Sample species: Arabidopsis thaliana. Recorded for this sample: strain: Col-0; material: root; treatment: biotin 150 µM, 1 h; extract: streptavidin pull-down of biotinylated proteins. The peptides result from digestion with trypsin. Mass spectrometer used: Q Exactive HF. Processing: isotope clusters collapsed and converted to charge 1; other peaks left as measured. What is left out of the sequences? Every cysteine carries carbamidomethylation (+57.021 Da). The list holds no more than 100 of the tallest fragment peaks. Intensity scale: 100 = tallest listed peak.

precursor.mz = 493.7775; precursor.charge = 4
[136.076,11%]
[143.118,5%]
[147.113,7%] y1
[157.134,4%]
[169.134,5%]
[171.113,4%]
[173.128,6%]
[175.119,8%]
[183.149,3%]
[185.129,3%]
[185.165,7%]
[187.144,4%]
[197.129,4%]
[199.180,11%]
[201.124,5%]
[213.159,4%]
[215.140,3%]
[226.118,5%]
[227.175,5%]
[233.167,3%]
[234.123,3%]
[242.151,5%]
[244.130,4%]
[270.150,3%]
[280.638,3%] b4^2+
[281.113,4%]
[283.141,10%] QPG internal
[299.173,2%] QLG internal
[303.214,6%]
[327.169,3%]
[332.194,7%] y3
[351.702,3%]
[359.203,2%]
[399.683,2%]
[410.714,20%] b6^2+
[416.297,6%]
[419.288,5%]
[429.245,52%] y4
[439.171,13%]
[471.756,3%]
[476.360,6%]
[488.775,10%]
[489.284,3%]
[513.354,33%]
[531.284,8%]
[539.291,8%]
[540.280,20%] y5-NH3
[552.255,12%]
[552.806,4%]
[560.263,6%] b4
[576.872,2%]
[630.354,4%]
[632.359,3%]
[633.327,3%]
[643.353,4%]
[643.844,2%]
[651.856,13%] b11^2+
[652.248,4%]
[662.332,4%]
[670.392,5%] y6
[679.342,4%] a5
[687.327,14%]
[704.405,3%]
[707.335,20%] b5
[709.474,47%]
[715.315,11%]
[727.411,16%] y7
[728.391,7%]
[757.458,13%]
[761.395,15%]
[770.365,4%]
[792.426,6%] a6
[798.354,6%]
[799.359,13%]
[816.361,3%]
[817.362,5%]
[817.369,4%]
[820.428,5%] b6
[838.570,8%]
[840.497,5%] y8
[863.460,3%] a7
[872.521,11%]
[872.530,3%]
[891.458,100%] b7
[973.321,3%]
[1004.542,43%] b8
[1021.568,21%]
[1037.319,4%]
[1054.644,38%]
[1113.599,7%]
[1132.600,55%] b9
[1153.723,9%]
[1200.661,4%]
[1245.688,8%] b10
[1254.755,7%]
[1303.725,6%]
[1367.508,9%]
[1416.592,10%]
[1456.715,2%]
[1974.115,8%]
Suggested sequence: RHEHFLALQLGIQPGQK
Estimated probability: 0.99
Calculated monoisotopic mass: 1971.0803 Da
Explained intensity: 42%
Bonds covered: 11 of 16
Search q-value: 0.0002
Order taken from the database: R1-H4, I12-Q13, G15-Q16